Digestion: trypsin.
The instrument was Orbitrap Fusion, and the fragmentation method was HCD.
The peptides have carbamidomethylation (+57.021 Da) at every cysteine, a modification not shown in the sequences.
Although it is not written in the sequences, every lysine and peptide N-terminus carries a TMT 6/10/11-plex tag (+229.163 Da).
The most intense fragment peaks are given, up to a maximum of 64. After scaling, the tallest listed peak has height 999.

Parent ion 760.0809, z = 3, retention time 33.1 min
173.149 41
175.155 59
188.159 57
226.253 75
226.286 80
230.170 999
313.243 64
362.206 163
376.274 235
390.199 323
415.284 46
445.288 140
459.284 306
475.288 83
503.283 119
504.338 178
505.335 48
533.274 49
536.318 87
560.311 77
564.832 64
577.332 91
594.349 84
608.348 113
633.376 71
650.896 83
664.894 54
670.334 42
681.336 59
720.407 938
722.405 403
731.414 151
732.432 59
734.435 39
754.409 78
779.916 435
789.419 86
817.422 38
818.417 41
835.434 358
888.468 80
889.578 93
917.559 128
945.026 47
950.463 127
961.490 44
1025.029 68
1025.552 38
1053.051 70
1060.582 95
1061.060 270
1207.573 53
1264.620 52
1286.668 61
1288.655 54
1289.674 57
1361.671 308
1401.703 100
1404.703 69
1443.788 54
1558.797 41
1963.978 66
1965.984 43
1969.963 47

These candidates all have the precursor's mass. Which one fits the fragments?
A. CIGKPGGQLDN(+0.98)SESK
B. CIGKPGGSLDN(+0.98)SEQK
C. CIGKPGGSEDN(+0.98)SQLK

Answer: B
How many b and y ions does each candidate match? 13 for A, 23 for B and 14 for C.

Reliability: 99%
Fragment assignments: 230.170 (tag ion); 362.206 (a1); 376.274 (y1); 390.199 (b1); 415.284 (internal GK); 459.284 (b4^2); 475.288 (a2); 503.283 (b2); 504.338 (y2); 536.318 (b6^2); 560.311 (b3); 564.832 (b7^2); 608.348 (b8^2); 633.376 (y3); 664.894 (b9^2); 681.336 (y11^2); 720.407 (y4); 722.405 (b10^2); 754.409 (precursor-17^3); 779.916 (b11^2); 817.422 (y5-18); 818.417 (y5-17); 835.434 (y5); 888.468 (y13^2); 917.559 (b4); 945.026 (y14^2); 950.463 (y6); 1264.620 (y10); 1361.671 (y11); 1443.788 (b10)